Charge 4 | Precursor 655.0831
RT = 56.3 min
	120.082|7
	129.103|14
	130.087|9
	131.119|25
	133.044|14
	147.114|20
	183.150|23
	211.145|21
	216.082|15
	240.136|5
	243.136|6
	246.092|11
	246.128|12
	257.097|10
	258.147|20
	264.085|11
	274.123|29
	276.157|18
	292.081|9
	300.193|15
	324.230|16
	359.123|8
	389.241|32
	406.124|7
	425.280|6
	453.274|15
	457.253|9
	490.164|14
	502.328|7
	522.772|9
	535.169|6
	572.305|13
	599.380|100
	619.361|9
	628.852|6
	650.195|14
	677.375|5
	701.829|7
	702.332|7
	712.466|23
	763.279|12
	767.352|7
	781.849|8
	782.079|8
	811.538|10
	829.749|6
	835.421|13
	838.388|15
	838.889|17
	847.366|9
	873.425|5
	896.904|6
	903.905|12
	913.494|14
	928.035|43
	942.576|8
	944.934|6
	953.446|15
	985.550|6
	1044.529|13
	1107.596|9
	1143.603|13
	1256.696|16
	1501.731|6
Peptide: IC[Carbamidomethyl]MNEDPGKRPTFEMVIPILEK
How sure: 99%
PTMs: carbamidomethylation on C2
Calculated monoisotopic mass: 2616.3114 Da
Precursor mass error: -3.1 ppm
Matched intensity: 71%
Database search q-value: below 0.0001
From protein: Integrin-linked protein kinase (LOC113497766, A0A7E5VY61)
Protein positions: 429-450
Species: Trichoplusia ni
Order not fixed by the main ion series: M3-E5, P7-E14
Ions assigned:
m/z 120.082: immonium F
m/z 129.103: y1-H2O
m/z 130.087: y1-NH3
m/z 133.044: immonium C(cam)
m/z 147.114: y1
m/z 183.150: int(IP-CO)
m/z 211.145: int(IP)
m/z 243.136: int(LE)
m/z 246.092: int(MN)
m/z 246.128: a2
m/z 258.147: y2-H2O
m/z 264.085: int(C[Carbamidomethyl]M-CO)
m/z 274.123: b2
m/z 276.157: y2
m/z 292.081: int(C[Carbamidomethyl]M)
m/z 300.193: y5++
m/z 324.230: int(IPI)
m/z 359.123: int(NED)
m/z 389.241: y3
m/z 406.124: int(C[Carbamidomethyl]MN)
m/z 453.274: int(PILE)
m/z 490.164: int(MNED)
m/z 502.328: y4
m/z 535.169: int(C[Carbamidomethyl]MNE)
m/z 599.380: y5
m/z 712.466: y6
m/z 763.279: b6
m/z 782.079: y20+++
m/z 811.538: y7
m/z 835.421: y21+++
m/z 838.388: b14++
m/z 838.889: b14++ isotope
m/z 903.905: b15++
m/z 928.035: y16++
m/z 942.576: y8
m/z 944.934: b16-NH3++
m/z 953.446: b16++
m/z 985.550: y17++

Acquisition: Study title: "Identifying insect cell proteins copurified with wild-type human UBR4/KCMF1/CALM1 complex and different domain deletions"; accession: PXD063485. The analysed material came from Trichoplusia ni. Sample conditions: strain: High Five cells; material: purified recombinant human UBR4/KCMF1/CALM1 complex with copurified insect proteins; extract: HisTrap affinity and size-exclusion purification. Protease: trypsin. The peptide ions were fragmented by HCD; the mass spectrometer was Orbitrap Exploris 480.